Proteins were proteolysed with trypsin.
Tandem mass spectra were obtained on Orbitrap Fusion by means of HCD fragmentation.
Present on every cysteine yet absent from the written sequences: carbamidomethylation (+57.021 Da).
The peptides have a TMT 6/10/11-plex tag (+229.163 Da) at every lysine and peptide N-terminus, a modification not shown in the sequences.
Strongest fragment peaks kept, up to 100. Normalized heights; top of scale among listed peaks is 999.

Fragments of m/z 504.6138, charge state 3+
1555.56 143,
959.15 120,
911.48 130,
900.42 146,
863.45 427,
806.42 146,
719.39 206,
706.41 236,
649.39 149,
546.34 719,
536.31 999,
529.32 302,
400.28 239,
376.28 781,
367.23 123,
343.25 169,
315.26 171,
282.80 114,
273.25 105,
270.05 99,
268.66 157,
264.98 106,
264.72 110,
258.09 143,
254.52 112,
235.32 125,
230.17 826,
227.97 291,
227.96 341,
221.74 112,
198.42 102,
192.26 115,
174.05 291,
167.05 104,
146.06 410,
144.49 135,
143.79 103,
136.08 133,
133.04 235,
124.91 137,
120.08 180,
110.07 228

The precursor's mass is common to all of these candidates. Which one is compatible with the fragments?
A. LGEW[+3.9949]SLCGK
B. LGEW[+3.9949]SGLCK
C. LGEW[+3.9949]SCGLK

Choose B, LGEW[+3.9949]SGLCK. Matched b and y fragment ions: 7 for A, 11 for B and 7 for C.

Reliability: good, 90%
Marked peaks: 536.31 [y2], 230.17 [tag ion], 376.28 [y1], 863.45 [b6], 529.32 [b3], 400.28 [b2], 706.41 [y4], 133.04 [immonium C(cam)], 719.39 [b4], 315.26 [a1], 343.25 [b1], 268.66 [y2++], 649.39 [y3], 806.42 [b5]